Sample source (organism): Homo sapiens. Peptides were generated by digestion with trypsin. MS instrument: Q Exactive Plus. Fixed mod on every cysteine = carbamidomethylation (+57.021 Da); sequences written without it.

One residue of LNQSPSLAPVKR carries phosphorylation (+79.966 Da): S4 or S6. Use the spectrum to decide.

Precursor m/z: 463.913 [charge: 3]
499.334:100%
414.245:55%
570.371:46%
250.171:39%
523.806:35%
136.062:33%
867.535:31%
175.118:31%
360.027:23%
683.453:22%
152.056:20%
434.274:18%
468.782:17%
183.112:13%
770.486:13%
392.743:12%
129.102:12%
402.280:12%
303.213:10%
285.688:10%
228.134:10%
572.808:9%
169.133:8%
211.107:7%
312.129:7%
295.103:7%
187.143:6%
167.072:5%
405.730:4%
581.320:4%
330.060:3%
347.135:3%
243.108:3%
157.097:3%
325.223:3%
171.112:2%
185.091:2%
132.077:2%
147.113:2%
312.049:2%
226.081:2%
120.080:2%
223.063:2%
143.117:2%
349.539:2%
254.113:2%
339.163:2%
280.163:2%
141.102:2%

The modified site is S4, giving LNQS[Phospho]PSLAPVKR. The assignment to S4 agrees with y8++ at 434.274, y7 at 770.486 and y8 at 867.535, while the assignment to S6 does not.

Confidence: very strong, 99%
Ions assigned:
157.097,int PS-CO
175.118,y1
185.091,int PS
211.107,b2-NH3
228.134,b2
243.108,int NQ
250.171,y4++
285.688,y5++
303.213,y2
325.223,int PVK
339.163,b3-NH3
402.280,y3
434.274,y8++
468.782,y9-H3PO4++
499.334,y4
570.371,y5
683.453,y6
770.486,y7
867.535,y8